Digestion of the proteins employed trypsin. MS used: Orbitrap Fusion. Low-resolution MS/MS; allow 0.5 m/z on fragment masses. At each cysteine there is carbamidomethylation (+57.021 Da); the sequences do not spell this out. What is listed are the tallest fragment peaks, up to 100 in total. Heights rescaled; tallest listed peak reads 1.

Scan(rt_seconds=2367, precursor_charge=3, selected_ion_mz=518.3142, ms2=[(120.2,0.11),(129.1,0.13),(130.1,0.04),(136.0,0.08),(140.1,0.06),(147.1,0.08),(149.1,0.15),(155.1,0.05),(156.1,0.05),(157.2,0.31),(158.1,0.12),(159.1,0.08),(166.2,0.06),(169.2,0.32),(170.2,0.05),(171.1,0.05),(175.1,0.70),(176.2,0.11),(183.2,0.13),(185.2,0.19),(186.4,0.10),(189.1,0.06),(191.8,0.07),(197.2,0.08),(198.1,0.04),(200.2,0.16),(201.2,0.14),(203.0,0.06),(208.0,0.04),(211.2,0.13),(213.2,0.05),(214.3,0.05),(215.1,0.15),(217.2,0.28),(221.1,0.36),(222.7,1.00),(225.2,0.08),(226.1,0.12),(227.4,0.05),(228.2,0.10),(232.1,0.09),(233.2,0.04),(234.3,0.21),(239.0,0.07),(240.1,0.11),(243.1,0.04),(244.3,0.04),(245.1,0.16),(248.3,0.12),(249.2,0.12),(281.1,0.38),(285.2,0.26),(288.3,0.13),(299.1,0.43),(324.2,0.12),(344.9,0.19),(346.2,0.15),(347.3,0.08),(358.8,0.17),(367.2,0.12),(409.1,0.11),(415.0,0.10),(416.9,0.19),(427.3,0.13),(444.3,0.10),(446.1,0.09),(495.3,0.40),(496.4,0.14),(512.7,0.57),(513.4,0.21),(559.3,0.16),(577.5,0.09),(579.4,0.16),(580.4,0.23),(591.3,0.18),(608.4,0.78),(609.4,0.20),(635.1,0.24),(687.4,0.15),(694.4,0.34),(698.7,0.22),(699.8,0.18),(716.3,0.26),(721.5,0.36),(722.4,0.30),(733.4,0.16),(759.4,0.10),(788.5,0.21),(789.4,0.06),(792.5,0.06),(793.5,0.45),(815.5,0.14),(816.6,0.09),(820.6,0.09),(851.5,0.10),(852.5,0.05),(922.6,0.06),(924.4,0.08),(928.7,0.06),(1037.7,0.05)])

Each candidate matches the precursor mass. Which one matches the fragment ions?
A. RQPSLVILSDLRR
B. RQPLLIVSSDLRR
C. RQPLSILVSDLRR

Choice B (RQPLLIVSSDLRR).

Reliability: 0.99
Assigned peaks: 175.1 = y1; 166.2 = y2^2+; 444.3 = y3; 222.7 = y3^2+; 559.3 = y4; 733.4 = y6; 367.2 = y6^2+; 416.9 = y7^2+; 635.1 = y11^2+; 285.2 = b2; 495.3 = b4; 248.3 = b4^2+; 608.4 = b5; 721.5 = b6; 820.6 = b7; 157.2 = y1-18; 427.3 = y3-17; 815.5 = y7-17; 129.1 = a1; 580.4 = a5; 496.4 = b4 isotope; 609.4 = b5 isotope; 816.6 = y7-17 isotope